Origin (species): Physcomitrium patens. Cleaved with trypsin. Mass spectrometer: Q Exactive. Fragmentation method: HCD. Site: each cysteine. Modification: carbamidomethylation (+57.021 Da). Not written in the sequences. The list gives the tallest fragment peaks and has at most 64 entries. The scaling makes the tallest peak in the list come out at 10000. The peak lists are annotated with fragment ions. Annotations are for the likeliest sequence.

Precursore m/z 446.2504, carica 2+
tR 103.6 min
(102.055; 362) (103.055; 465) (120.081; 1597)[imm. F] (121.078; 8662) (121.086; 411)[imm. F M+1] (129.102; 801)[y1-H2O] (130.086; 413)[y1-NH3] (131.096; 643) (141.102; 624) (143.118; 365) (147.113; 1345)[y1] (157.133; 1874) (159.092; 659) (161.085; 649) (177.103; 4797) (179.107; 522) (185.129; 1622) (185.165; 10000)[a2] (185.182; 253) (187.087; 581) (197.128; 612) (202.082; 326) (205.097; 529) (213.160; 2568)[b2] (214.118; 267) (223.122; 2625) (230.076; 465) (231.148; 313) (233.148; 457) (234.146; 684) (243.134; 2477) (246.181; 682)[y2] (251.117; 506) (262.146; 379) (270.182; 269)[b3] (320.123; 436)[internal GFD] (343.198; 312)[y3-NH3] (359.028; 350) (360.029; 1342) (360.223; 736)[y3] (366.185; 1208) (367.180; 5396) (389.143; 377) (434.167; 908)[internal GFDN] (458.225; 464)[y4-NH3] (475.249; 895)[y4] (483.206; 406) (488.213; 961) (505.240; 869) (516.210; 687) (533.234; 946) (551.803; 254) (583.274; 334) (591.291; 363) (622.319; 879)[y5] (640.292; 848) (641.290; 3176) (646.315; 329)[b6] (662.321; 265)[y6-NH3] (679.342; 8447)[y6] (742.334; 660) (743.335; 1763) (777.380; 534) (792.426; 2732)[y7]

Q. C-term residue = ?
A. It is lysine (K).

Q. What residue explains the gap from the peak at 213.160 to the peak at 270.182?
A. The observed gap, 57.022, agrees with the residue mass of glycine (G), 57.021.

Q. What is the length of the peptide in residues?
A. 8 residues in total.

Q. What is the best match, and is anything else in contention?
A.
- VLGFDNVK (0.99)

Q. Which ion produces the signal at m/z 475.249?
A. Assignment for m/z 475.249: y4, i.e. the last 4 residues (DNVK), charge 1+.

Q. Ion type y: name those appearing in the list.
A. y1, y2, y3, y4, y5, y6 and y7.

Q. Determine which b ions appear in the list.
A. b2, b3 and b6.

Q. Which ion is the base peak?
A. The signal at m/z 185.165 corresponds to a2, namely the first 2 residues (VL), charge 1+, minus CO.